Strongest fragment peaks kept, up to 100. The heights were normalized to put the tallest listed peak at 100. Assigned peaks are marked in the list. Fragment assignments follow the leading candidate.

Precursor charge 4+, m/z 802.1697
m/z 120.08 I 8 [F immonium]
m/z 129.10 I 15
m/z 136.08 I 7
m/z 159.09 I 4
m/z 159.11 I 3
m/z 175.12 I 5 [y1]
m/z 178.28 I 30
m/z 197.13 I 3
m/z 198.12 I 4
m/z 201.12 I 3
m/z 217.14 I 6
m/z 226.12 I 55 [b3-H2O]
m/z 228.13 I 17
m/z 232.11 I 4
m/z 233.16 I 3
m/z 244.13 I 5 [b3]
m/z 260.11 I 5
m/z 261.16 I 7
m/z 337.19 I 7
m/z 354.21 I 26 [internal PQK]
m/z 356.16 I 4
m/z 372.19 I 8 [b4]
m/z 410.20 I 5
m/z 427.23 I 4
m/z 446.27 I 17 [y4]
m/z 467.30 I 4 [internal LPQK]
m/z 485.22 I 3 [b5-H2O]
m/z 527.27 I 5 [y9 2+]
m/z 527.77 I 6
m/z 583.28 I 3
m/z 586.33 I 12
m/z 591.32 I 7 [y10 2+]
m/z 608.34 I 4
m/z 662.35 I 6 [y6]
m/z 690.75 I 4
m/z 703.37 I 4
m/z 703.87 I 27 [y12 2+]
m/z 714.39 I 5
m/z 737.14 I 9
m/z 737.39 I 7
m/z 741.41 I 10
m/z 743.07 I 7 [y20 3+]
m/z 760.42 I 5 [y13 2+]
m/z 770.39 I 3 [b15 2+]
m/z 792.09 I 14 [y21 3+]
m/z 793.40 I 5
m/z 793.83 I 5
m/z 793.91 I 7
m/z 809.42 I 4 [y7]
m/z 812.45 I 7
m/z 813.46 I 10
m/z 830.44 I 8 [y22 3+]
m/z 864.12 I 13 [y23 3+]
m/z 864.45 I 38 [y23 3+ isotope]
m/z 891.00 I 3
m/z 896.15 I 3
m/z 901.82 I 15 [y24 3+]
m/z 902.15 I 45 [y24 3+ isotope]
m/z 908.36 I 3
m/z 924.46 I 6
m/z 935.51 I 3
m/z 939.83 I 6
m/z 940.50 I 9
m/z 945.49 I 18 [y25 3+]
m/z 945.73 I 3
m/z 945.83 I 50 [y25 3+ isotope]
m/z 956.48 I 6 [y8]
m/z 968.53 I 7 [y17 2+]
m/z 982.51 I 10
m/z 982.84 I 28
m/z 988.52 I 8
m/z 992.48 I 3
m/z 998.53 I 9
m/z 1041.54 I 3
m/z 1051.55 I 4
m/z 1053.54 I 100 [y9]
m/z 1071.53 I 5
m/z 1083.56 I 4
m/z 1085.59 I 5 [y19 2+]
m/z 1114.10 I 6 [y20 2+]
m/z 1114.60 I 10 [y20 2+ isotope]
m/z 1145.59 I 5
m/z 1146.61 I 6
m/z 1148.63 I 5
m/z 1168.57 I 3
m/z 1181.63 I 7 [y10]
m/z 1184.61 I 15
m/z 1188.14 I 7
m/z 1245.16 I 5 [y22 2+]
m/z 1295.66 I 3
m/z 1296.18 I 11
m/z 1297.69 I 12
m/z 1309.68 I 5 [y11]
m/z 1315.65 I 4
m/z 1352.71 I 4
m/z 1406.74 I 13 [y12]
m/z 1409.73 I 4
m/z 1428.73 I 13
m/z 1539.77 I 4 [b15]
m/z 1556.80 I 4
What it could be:
* GSVQMLTDFGPHGVLFLPQKPFFTDGTLR [firm, 99%]
Mods: none | Chemical formula: C149H225N37O40S | Explained intensity: 57% | Taxon: Homo sapiens | Order not fixed by the main ion series: G1-V3, P11-H12, G13-L15, T24-D25, G26-L28

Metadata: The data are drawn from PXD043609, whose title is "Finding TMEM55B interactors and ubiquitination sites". The biological material was derived from Homo sapiens. Conditions of this sample: strain: U2OS; material: cells; genotype: overexpression of TMEM55B-GFP; extract: GFP immunoprecipitation, gel bands. The proteins were cleaved with trypsin. These are HCD spectra acquired on Orbitrap Fusion Lumos.